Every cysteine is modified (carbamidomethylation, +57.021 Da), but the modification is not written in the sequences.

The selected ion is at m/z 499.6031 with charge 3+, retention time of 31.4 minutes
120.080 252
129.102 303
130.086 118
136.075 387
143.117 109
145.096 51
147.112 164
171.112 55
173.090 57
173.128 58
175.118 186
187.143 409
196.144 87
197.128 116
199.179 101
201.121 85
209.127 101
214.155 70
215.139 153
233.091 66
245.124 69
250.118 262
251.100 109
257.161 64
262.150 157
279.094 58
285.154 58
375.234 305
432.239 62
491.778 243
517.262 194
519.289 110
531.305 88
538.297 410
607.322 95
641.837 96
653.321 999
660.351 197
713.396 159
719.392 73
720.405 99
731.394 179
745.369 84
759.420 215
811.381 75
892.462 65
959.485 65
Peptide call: TIKTETGIDYLSR, probability 99%
Modified residues: none | Chemical formula: C65H109N17O23 | Calculated monoisotopic mass: 1495.7882 Da | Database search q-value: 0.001 | Species: Caenorhabditis elegans | Observed mass: 1495.787 Da | Order not shown by the fragments: T1-I2, K3-G7
Peak assignments:
mz,ion
175.118,y1+ +R
262.150,y2+ +S
375.234,y3+ +L
538.297,y4+ +Y
653.321,y5+ +D
641.837,y11++
215.139,b2+ +TI
731.394,b7+
245.124,y2-NH3+
197.128,b2-H2O+
187.143,a2+
143.117,GI-CO internal
171.112,GI internal
173.128,LS-CO internal
201.121,LS internal
251.100,DY-CO internal
279.094,DY internal
136.075,immonium Y

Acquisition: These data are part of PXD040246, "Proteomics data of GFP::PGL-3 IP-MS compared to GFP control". Derived from Caenorhabditis elegans. Recorded for this sample: material: embryos; treatment: heat stress (26 °C); extract: GFP-Trap immunoprecipitation. The digestion used trypsin. The instrument was Orbitrap Exploris 480, and the fragmentation method was HCD.